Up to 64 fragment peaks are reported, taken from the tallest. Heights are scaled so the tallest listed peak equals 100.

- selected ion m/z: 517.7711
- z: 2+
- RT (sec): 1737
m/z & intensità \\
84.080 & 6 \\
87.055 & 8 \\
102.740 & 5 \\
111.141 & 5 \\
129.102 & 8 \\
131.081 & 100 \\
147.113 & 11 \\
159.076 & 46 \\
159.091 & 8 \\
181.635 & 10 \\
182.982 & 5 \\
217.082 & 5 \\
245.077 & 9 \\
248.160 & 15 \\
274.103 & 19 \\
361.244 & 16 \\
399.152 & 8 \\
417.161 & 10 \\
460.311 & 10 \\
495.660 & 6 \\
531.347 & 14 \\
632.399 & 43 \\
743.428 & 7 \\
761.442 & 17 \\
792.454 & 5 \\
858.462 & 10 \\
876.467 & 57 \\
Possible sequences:
#1 SADETAVLTK, probability 0.99
Elemental formula: C43H75N11O18 | Theoretical neutral mass: 1033.5292 Da | Cleavages seen: 8 of 9 | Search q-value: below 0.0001 | Residues whose order the peaks leave open: S1-A2
Fragment ions:
y1: 147.113
y2: 248.160
y3: 361.244
y4: 460.311
y5: 531.347
y6: 632.399
y7: 761.442
y8: 876.467
b2: 159.076
b3: 274.103
y1-18: 129.102
y7-18: 743.428
y8-18: 858.462
a2: 131.081
int DE-28: 217.082
int DE: 245.077
int ADET: 417.161
imm K-17: 84.080

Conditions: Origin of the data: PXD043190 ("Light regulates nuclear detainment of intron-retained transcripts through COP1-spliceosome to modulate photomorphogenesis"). The sample was taken from Arabidopsis thaliana. The sample: genotype: DCS2 overexpression (YFP tag); treatment: immunoprecipitation bait DCS2 (YFP tag). The protease here was trypsin. Data were collected with HCD fragmentation on Orbitrap Fusion.